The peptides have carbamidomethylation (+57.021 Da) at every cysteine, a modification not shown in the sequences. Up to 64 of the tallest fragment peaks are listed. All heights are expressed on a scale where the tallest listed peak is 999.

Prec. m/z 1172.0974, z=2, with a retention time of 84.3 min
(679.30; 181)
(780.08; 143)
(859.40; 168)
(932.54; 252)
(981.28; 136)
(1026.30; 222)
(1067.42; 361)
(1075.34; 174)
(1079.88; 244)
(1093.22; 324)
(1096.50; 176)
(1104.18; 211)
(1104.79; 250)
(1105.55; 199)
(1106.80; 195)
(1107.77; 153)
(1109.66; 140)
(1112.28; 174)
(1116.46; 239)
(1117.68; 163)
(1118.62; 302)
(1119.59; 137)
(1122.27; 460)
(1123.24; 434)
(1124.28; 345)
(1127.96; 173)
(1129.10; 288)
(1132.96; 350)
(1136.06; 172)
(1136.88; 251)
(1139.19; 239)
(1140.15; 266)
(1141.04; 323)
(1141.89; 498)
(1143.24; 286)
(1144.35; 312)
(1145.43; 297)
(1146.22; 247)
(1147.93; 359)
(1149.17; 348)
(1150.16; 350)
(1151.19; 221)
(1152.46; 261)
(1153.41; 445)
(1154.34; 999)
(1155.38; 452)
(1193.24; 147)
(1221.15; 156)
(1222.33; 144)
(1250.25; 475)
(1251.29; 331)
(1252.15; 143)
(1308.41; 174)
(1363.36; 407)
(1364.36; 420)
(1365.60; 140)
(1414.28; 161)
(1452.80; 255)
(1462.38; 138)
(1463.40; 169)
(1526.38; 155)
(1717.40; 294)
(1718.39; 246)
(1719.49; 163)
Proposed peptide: YEGEFPSAVLGATQLTYLDLR, firm
Mods: none
Formula: C107H163N25O34
Error: +0.3 ppm
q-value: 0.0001
Neutral mass: 2342.180 Da
Order taken from the database: Y1-F5, P6-A8, T13-L15, Y17-R21
Fragment matches: 1250.25 (y11), 1122.27 (y9), 1364.36 (y12 13C), 1363.36 (y12), 1150.16 (b11), 1251.29 (y11 13C), 1093.22 (b10), 1151.19 (b11 13C), 679.30 (y5), 1075.34 (b10-H2O), 859.40 (y16²⁺), 1221.15 (b12), 1193.24 (y10), 1222.33 (b12 13C), 780.08 (y6), 1462.38 (y13)

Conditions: The proteins had been digested by trypsin. Fragmentation | CID. Fragment tolerance: 0.5 m/z.